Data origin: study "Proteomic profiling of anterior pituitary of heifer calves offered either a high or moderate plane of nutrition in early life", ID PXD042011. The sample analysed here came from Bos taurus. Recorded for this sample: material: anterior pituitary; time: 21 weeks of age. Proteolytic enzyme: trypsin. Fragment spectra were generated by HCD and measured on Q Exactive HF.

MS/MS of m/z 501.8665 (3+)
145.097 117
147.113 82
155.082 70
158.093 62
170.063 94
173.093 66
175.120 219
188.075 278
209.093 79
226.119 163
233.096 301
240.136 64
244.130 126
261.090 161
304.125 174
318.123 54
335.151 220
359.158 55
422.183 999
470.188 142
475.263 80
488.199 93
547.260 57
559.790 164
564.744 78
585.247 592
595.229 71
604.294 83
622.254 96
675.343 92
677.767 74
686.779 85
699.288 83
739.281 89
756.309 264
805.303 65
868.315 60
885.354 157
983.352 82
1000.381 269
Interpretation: MEDKDEGNYSC[Carbamidomethyl]R - 99%
Modifications: carbamidomethylation on C11 | Chemical formula: C58H90N18O25S2 | Calculated monoisotopic mass: 1502.5766 Da | Matched intensity: 69% | Bonds covered: 11 of 11 | From protein: Immunoglobulin superfamily member 1 (IGSF1, A0AAA9SNC4) | Location: 782-793 | Precursor neutral mass: 1502.578 Da
Peak annotations: 422.183: y3, 585.247: y4, 233.096: a2, 1000.381: y8, 756.309: y6, 335.151: y2, 175.120: y1, 261.090: b2, 885.354: y7, 244.130: int. DK, 622.254: y10(2+), 488.199: int. EDKD, 739.281: y6-17, 686.779: y11(2+), 699.288: y5, 983.352: y8-17, 564.744: y9(2+), 677.767: y11-18(2+), 805.303: b7, 158.093: y1-17, 359.158: int. DKD, 318.123: y2-17